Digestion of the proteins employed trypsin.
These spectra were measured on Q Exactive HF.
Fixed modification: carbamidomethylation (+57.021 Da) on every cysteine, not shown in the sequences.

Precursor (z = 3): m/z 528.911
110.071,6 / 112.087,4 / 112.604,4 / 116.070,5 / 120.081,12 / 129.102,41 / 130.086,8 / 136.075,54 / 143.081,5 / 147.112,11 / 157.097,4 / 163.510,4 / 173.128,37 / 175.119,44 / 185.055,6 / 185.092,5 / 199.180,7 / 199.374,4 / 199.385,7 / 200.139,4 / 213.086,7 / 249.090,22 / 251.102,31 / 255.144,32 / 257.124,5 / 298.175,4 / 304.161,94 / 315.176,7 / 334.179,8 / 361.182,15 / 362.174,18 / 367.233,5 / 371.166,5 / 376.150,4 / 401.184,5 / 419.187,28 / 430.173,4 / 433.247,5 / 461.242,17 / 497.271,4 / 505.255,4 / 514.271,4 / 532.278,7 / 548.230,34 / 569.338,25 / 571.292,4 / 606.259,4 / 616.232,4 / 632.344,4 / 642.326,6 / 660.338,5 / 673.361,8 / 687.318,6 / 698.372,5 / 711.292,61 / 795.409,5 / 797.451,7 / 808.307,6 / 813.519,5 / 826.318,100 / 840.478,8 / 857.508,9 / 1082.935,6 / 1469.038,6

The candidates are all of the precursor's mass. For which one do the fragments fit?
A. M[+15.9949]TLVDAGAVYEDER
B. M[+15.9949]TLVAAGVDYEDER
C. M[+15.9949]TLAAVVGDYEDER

Choice B (M[+15.9949]TLVAAGVDYEDER).

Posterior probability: 0.99
Fragment matches: y6 826.318; y2 304.161; y5 711.292; Imm-Y 136.075; y1 175.119; int(GV-CO) 129.102; y4 548.230; y3 419.187; b2 249.090; b3 362.174; b4 461.242; a3 334.179; b5 532.278; b7-H2O 642.326; y6-H2O 808.307; b7 660.338; int(AA) 143.081; a4 433.247; b2-CH4SO 185.092; int(GV) 157.097; Imm-R-NH3 112.087; b3-CH4SO 298.175; a7 632.344; b5-H2O 514.271